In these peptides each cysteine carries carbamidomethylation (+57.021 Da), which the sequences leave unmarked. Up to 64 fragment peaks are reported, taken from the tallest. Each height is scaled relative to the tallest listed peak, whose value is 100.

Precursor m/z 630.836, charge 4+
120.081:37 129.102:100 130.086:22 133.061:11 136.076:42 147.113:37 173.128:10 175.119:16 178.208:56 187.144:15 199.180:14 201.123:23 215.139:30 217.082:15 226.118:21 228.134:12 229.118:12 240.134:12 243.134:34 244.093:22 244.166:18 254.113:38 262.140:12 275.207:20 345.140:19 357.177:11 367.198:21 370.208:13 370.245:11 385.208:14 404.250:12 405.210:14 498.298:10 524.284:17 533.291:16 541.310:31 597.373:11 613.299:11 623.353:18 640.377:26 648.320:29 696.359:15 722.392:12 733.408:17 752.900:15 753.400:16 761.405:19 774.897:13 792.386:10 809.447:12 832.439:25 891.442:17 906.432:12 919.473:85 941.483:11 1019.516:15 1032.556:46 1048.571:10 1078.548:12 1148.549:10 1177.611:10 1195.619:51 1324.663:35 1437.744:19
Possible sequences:
#1 (ac)-KVVN(deam)GVVTDQLEYLSAIDEEKK (prob. 98%)
PTMs: acetylation on the N-terminus and deamidation on N4 | Calculated monoisotopic mass: 2519.3007 Da | Matched intensity: 55%
What each peak is:
120.081 37 none
129.102 100 y1-H2O
130.086 22 y1-NH3
133.061 11 none
136.076 42 Imm-Y
147.113 37 y1
173.128 10 int(VT-CO)
175.119 16 none
178.208 56 none
187.144 15 none
199.180 14 none
201.123 23 int(VT)
215.139 30 int(LE-CO)
217.082 15 int(TD)
226.118 21 none
228.134 12 none
229.118 12 int(ID)
240.134 12 none
243.134 34 int(LE)
244.093 22 int(DQ)
244.166 18 none
254.113 38 none
262.140 12 none
275.207 20 y2
345.140 19 int(TDQ)
357.177 11 int(DQL)
367.198 21 none
370.208 13 none
370.245 11 none
385.208 14 none
404.250 12 y3
405.210 14 none
498.298 10 none
524.284 17 none
533.291 16 y4
541.310 31 none
597.373 11 none
613.299 11 none
623.353 18 none
640.377 26 none
648.320 29 y5
696.359 15 none
722.392 12 none
733.408 17 none
752.900 15 none
753.400 16 none
761.405 19 y6
774.897 13 y13-NH3^2
792.386 10 none
809.447 12 none
832.439 25 y7
891.442 17 y15^2
906.432 12 none
919.473 85 y8
941.483 11 none
1019.516 15 none
1032.556 46 y9
1048.571 10 none
1078.548 12 none
1148.549 10 none
1177.611 10 y10-H2O
1195.619 51 y10
1324.663 35 y11
1437.744 19 y12

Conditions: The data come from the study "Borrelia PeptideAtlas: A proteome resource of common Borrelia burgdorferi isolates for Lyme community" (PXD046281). Species of origin: Borreliella burgdorferi. Proteome resource for common Borrelia burgdorferi isolates, built from total proteome, secretome and membrane proteome datasets of laboratory and infective isolates grown under different conditions. These runs cover B31 in stationary phase, surface-biotinylated membrane proteome of B31-5A4, and a high pH fractionated total proteome of B31-5A4. Recorded for this sample: run type: fraction series; strain: B31-5A4; extract: total proteome, high pH reversed-phase fractionation; fraction: fraction 14.